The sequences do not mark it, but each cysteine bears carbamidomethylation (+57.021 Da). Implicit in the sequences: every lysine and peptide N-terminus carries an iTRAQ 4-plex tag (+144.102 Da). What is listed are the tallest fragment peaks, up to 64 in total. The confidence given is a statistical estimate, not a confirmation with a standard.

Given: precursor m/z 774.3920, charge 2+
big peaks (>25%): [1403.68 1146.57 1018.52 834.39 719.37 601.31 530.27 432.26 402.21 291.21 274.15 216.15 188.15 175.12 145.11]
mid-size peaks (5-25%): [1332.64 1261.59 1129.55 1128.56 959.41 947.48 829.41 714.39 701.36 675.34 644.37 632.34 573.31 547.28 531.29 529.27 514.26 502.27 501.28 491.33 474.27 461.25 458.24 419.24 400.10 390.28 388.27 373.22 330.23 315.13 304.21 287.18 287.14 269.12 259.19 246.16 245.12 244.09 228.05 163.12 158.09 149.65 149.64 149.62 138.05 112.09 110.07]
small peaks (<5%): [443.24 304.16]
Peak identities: 175.12: y1 +R, 304.16: y2 +E, 474.27: y4 +GI, 531.29: y5 +G, 632.34: y6 +T, 719.37: y7 +S, 834.39: y8 +D, 947.48: y9 +L, 1018.52: y10 +A, 1146.57: y11 +Q, 1261.59: y12 +D, 1332.64: y13 +A, 216.15: b1 +A, 287.18: b2 +A, 402.21: b3 +D, 530.27: b4 +Q, 601.31: b5 +A, 714.39: b6 +L, 829.41: b7 +D, 158.09: y1-NH3, 287.14: y2-NH3, 514.26: y5-NH3, 701.36: y7-H2O, 1128.56: y11-H2O, 1129.55: y11-NH3, 188.15: a1, 259.19: a2, 502.27: a4, 573.31: a5, 244.09: DQ internal, 315.13: ADQ internal, 112.09: R-NH3 immonium, 145.11: intact tag
Candidates:
#1 AADQALDSTGGIER - 0.99
PTMs: only the fixed ones; Molecular formula: C60[13C]3H106N19[15N]O25; Monoisotopic mass: 1546.7709 Da; Precursor mass error: -0.9 ppm; Matched intensity: 66%; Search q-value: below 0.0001; Precursor neutral mass: 1546.769 Da; Order not shown by the fragments: G11-I12

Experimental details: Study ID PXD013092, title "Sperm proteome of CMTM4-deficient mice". Species sampled: Mus musculus. Conditions of this sample: material: sperm; itraq mix: Cmtm4 knockout and wild type. The proteins underwent trypsin digestion. The peptides were measured on Q Exactive.